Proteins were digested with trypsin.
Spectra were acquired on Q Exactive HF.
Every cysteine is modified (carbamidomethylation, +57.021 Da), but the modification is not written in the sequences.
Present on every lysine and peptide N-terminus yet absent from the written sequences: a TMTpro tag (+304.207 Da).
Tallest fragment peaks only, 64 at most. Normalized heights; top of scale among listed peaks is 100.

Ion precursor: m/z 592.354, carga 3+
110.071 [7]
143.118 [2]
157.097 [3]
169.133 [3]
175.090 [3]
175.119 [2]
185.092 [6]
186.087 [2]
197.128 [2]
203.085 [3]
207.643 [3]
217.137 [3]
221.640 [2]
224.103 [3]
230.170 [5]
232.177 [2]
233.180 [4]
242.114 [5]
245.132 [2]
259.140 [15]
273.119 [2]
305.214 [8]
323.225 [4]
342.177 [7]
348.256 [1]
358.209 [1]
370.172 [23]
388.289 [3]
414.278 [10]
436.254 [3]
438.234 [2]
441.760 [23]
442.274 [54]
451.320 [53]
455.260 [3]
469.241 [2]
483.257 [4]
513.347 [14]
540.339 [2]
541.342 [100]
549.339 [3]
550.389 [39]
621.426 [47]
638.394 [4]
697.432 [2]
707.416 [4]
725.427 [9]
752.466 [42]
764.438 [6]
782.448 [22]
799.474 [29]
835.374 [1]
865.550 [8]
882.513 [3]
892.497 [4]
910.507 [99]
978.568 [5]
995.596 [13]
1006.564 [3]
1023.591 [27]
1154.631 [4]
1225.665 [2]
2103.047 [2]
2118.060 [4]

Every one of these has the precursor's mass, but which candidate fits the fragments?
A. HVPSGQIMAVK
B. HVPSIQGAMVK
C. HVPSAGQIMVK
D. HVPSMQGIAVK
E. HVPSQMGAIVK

HVPSGQIMAVK, candidate A.

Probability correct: 99%
Peak annotations:
451.320,y1
550.389,y2
621.426,y3
752.466,y4
865.550,y5
442.274,b1
221.640,b1++
541.342,b2
638.394,b3
725.427,b4
782.448,b5
910.507,b6
1023.591,b7
1154.631,b8
1225.665,b9
707.416,b4-H2O
764.438,b5-H2O
892.497,b6-H2O
1006.564,b7-NH3
414.278,a1
513.347,a2
697.432,a4
882.513,a6
995.596,a7
157.097,int. PS-CO
169.133,int. VP-CO
175.090,int. MA-CO
185.092,int. PS
186.087,int. GQ
197.128,int. VP
203.085,int. MA
217.137,int. IM-CO
224.103,int. PSG-H2O
242.114,int. PSG
245.132,int. IM
273.119,int. SGQ
370.172,int. PSGQ
483.257,int. PSGQI
110.071,H immonium
305.214,tag ion